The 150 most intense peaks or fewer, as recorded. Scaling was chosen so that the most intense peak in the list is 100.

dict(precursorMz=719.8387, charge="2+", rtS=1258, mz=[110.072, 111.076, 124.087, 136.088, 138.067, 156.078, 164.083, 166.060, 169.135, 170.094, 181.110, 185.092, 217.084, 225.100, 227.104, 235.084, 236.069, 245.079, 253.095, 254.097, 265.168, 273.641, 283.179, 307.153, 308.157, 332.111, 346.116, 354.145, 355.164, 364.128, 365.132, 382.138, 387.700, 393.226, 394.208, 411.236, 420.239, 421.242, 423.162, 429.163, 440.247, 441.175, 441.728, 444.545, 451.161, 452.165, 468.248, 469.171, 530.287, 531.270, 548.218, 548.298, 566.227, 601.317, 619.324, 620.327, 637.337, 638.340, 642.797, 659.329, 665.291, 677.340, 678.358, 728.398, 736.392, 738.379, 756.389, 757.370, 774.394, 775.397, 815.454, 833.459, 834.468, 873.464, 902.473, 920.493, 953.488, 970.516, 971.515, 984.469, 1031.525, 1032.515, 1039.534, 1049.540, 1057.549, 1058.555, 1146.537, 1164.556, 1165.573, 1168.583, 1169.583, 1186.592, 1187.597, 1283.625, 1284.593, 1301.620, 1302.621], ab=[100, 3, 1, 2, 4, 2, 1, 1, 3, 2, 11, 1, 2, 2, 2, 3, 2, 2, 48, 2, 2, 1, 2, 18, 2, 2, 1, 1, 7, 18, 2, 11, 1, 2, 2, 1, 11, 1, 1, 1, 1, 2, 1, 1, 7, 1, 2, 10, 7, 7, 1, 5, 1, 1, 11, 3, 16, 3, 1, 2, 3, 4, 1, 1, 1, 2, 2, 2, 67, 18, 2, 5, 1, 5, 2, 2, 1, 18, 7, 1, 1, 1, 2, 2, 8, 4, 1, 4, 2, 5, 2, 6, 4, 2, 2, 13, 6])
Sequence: not identified

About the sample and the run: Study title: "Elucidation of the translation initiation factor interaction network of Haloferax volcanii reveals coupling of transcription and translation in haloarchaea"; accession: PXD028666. Origin (species): Haloferax volcanii. Sample conditions: material: cytoplasmic extract, nickel affinity eluate; extract: His6-tag co-affinity isolation, tryptic digest. Enzyme used for proteolysis: trypsin. Run on LTQ Orbitrap Velos, fragmented with HCD.